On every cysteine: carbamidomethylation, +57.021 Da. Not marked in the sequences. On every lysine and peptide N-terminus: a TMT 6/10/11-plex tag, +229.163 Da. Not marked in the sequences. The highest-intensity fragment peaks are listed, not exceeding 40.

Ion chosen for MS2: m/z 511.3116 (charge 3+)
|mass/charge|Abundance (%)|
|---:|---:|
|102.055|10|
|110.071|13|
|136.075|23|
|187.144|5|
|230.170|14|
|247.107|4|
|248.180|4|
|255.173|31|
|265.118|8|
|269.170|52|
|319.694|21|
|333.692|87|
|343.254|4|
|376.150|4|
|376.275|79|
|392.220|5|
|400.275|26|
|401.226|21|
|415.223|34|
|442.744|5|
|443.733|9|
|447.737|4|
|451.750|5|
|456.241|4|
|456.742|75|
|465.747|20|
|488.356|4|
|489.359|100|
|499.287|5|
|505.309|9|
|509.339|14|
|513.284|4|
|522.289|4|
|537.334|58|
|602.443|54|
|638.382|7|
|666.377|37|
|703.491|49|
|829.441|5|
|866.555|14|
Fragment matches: y1 (376.275), y2 (489.359), y3 (602.443), y4 (703.491), y5 (866.555), b1 (343.254), b2 (400.275), b3 (537.334), b3++ (269.170), b4 (666.377), b4++ (333.692), b5 (829.441), b5++ (415.223), b6++ (465.747), b7++ (522.289), b6-H2O++ (456.742), b7-H2O++ (513.284), a3 (509.339), a4 (638.382), parent-H2O+++ (505.309), internal YT-H2O (247.107), internal YT (265.118), imm(E) (102.055), imm(H) (110.071), imm(Y) (136.075), cleaved tag (230.170)
ID: IGHEYTLIK
Certainty: 99%
Elemental formula: C66[13C]8H120N14[15N]2O18
Calculated monoisotopic mass: 1530.9176 Da
Intensity explained: 86%
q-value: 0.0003
Protein: Inhibitor I9 domain-containing protein (CTHT_0030080, G0S3P0)
Protein positions: 31-39
Organism: Chaetomium thermophilum
Order not fixed by the main ion series: none

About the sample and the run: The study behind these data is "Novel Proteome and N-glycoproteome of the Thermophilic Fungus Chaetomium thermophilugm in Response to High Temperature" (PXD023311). This one is from Thermochaetoides thermophila. Recorded for this sample: strain: CGMCC 3.17990; material: mycelium; medium: CCM medium; time: 3 days growth; temperature: 30, 50 and 55 °C mixed in one TMT set; fraction: 12. Enzymatic digestion was performed using trypsin. Instrument and fragmentation method: Q Exactive Plus, HCD.